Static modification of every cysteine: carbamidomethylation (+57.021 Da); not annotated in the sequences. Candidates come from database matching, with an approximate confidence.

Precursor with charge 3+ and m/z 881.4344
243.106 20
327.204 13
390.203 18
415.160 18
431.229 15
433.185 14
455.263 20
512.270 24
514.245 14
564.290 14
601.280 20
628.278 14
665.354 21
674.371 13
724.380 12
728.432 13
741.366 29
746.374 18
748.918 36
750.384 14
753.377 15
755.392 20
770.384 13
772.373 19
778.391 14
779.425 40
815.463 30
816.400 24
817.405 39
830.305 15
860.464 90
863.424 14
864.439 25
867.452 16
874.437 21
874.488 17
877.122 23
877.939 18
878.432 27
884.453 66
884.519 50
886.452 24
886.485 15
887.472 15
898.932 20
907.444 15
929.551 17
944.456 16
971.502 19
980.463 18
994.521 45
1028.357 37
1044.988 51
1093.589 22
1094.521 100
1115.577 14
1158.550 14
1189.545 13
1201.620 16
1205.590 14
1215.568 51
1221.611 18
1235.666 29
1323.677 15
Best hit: IVNQVEYYFSDLNLATTDHLMR
Confidence: highly likely
Alternatives: none close
Modifications: none
Error: -1.2 ppm
Bonds covered: 9 of 21
Assignments: 327.204 -> b3, 455.263 -> b4, 665.354 -> b6-H2O, 772.373 -> y6, 817.405 -> y14(2+), 898.932 -> y15(2+), 944.456 -> y8, 980.463 -> y16(2+), 1044.988 -> y17(2+), 1094.521 -> y18(2+), 1158.550 -> y19(2+), 1215.568 -> y20(2+)

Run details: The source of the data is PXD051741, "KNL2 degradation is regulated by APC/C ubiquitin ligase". Sample source (organism): Arabidopsis thaliana. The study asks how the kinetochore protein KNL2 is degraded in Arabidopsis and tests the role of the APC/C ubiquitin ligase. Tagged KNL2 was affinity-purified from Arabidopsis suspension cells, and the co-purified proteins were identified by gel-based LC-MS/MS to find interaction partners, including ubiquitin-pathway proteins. The sample: extract: IgG bead affinity purification, in-gel tryptic digest. Proteolysis was carried out with trypsin. Spectra were acquired on maXis.